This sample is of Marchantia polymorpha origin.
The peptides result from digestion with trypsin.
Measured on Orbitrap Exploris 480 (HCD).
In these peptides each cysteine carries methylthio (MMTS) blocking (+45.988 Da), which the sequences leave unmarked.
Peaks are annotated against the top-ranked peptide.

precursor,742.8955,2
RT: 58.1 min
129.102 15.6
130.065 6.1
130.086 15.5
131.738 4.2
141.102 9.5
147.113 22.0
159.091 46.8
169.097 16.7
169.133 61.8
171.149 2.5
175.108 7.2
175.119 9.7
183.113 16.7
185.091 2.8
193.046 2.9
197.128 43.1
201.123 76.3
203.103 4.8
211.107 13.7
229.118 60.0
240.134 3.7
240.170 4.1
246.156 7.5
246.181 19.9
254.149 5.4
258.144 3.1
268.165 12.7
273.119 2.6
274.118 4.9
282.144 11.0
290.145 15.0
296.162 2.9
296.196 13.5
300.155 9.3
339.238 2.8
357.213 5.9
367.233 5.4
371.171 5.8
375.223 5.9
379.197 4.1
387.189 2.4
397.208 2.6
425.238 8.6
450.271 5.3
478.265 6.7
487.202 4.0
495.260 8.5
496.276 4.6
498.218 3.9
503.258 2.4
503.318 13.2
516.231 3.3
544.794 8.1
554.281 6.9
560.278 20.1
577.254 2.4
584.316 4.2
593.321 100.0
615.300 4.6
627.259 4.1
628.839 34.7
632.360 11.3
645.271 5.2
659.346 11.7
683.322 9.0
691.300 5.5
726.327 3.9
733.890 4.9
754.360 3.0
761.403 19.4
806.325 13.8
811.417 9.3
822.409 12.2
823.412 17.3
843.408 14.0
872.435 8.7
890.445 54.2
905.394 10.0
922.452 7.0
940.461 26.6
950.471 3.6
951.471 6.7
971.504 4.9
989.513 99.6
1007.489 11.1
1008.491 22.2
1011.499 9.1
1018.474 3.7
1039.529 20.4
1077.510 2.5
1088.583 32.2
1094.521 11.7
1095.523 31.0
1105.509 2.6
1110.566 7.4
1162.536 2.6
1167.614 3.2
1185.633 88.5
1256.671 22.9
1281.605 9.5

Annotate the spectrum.
y1 = 147.113, y2 = 246.181, y3 = 375.223, y4 = 503.318, y5 = 632.360, y6 = 761.403, y7 = 890.445, y8 = 989.513, y8^2 = 495.260, y9 = 1088.583, y9^2 = 544.794, y10 = 1185.633, y10^2 = 593.321, y11 = 1256.671, y11^2 = 628.839, b2 = 229.118, b3 = 300.155, b4 = 397.208, b5 = 496.276, b10 = 1110.566, y1-H2O = 129.102, y1-NH3 = 130.086, y3-H2O = 357.213, y7-H2O = 872.435, y8-H2O = 971.504, y10-H2O = 1167.614, y10-H2O^2 = 584.316, b2-H2O = 211.107, b3-H2O = 282.144, b4-H2O = 379.197, b5-H2O = 478.265, a2 = 201.123, precursor-H2O^2 = 733.890, int AP-CO = 141.102, int AP = 169.097, int PV-CO = 169.133, int PV = 197.128, int EK-H2O = 240.134, int EK = 258.144, int VAP = 268.165, int PVV = 296.196, int VAPV = 367.233, int EEK = 387.189, int PVVE = 425.238, int VEEE = 487.202, int EEEK = 516.231, int PVVEE = 554.281, int PVVEEE = 683.322

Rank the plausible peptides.
EVAPVVEEEKEVK
Reliability: 99%

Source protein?
Biotin carboxyl carrier protein of acetyl-CoA carboxylase (AXG93_3932s1090, A0A176VKB0), residues 73 to 85.